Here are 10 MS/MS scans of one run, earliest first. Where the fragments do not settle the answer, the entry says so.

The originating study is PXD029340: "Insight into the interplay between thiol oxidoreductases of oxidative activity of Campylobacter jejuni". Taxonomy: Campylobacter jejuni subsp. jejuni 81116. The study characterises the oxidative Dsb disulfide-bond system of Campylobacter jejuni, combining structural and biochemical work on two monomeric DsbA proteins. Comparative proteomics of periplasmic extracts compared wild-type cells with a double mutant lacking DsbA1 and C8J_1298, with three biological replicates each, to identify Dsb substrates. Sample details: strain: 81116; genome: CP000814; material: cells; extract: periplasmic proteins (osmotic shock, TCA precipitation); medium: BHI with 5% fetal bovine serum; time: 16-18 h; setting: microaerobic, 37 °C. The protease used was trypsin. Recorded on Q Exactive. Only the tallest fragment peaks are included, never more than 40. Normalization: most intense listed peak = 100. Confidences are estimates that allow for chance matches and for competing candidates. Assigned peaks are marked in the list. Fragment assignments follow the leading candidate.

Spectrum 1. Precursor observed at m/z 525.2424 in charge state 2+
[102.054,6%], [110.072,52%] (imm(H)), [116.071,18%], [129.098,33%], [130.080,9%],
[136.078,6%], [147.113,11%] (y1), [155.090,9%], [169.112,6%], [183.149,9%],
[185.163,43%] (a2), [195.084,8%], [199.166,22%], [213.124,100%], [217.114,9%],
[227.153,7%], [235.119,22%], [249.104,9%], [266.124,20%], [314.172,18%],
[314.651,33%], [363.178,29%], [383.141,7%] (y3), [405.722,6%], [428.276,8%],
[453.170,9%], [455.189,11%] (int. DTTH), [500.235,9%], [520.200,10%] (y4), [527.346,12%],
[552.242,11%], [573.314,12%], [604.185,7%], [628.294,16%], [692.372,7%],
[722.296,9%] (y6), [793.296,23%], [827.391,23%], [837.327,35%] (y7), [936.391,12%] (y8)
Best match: IVDTTHC[+45.9877]SK, highly likely
Bond coverage: 6 of 8
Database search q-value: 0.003

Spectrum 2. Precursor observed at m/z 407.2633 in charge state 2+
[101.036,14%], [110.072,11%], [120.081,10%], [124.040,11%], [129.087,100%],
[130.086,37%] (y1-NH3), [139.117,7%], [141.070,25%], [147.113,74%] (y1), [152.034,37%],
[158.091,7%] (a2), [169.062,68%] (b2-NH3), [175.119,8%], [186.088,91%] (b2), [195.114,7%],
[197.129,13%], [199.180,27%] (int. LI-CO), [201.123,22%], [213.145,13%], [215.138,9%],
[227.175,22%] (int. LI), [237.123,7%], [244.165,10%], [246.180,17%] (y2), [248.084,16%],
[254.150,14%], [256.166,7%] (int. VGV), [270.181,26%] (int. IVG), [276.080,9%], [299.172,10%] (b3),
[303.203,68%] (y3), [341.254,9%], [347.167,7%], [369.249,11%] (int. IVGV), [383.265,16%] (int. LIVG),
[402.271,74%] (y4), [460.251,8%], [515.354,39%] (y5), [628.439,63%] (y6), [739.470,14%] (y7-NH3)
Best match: GQLIVGVK, highly likely
Bond coverage: 6 of 7
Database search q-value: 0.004

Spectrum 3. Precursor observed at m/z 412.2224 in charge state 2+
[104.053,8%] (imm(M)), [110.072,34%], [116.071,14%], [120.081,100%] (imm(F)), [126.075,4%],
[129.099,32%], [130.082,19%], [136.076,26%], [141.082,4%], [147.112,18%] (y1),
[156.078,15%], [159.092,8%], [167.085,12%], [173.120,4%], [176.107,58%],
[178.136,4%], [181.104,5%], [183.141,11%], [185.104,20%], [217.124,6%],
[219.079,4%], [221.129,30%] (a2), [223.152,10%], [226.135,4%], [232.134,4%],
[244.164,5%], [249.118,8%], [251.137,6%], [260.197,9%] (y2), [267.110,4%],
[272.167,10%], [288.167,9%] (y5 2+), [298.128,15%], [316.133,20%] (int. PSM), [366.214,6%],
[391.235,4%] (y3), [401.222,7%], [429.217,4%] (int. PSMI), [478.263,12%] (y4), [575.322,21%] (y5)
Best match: FTPSMIK, highly likely
Bond coverage: 5 of 6
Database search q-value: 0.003

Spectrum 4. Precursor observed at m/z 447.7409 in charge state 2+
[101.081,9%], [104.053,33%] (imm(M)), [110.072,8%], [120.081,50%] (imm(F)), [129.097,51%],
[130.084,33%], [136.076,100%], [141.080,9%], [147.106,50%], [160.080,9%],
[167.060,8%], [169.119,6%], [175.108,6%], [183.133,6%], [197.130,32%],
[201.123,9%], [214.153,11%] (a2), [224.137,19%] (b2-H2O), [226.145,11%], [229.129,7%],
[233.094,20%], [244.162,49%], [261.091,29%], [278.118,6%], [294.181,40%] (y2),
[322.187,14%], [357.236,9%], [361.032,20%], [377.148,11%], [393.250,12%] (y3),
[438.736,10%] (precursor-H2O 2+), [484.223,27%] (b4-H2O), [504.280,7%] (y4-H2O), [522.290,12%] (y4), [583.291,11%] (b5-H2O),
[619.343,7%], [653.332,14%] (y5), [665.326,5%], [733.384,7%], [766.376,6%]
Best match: QLMEVFK, highly likely
Bond coverage: 4 of 6
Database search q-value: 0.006

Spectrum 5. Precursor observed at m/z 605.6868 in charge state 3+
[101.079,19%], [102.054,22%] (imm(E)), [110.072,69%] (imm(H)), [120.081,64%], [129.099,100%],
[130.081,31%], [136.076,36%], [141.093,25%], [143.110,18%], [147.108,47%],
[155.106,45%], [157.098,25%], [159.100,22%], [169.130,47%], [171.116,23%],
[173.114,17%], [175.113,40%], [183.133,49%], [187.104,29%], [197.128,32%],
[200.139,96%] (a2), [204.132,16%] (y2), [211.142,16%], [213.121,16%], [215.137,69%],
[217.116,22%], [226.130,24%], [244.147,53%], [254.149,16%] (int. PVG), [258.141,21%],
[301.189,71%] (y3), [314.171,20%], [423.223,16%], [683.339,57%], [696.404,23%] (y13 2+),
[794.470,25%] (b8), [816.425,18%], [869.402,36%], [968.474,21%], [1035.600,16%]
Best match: NIPVGTIVHNVELKPGK, about even

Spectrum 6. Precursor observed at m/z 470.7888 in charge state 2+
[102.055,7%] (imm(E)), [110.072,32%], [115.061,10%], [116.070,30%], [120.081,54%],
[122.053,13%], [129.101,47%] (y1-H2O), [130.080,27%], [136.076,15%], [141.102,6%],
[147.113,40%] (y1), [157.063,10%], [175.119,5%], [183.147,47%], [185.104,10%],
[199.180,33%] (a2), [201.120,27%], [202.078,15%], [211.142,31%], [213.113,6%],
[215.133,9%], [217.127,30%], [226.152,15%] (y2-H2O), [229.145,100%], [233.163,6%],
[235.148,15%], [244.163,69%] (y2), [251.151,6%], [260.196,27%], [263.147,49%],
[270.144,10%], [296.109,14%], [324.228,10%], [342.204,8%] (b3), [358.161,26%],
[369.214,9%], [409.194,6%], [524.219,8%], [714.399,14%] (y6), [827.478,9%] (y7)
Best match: ILDLEIPK, more likely than not

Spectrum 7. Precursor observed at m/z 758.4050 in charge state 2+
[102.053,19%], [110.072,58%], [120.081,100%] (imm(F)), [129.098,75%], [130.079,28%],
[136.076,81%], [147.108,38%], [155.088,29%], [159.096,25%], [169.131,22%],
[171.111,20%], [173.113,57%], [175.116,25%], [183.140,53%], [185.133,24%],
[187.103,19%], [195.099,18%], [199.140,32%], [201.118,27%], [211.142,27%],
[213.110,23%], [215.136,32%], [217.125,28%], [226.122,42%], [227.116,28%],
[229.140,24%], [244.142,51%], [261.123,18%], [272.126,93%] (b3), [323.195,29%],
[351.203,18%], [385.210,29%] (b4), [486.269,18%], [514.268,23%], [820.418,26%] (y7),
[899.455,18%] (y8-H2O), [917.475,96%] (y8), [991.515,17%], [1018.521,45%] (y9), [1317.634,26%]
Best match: DGVLITPPNDFSLK, highly likely
Bond coverage: 5 of 13
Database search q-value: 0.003

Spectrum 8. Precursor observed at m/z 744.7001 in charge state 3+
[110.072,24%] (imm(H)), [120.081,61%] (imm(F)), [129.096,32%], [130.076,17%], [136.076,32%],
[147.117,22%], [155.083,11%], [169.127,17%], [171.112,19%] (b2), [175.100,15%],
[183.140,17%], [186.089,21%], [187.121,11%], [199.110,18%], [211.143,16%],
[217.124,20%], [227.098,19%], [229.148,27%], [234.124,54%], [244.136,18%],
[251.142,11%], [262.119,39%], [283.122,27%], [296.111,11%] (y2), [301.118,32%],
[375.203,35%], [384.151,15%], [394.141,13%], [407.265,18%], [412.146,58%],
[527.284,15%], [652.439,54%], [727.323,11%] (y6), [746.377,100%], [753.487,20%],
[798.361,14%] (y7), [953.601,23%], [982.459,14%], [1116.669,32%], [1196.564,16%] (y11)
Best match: IGVGPSSSHTLGPMLAGNLFC[+45.9877]K, about even

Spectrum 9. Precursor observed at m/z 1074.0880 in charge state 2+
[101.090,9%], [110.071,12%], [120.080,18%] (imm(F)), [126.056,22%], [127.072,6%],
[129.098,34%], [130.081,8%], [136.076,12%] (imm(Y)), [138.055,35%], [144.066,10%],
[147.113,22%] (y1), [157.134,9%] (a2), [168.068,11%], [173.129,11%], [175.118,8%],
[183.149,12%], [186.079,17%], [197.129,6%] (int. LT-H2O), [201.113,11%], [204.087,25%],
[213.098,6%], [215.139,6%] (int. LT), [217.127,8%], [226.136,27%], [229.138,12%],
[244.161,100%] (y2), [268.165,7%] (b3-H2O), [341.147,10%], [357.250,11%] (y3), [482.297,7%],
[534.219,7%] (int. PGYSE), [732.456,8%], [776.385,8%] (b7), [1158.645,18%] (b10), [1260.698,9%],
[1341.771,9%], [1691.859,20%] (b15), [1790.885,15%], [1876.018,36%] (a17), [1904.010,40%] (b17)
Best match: ALTFEDVLLRPGYSEVLPK, highly likely
Bond coverage: 6 of 18
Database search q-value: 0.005

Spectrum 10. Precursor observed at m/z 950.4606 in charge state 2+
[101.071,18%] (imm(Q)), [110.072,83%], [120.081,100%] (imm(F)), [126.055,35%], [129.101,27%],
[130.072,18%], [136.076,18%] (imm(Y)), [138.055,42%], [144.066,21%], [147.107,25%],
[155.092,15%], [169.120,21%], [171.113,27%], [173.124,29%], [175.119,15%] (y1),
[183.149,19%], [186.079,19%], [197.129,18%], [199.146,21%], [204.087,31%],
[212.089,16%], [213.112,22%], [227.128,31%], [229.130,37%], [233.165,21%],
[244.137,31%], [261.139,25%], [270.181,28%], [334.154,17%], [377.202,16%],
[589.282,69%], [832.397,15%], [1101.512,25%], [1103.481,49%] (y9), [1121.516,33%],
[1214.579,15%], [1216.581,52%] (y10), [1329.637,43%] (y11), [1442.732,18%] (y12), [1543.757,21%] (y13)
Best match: NNQTLLIFDEVMSGYR, about even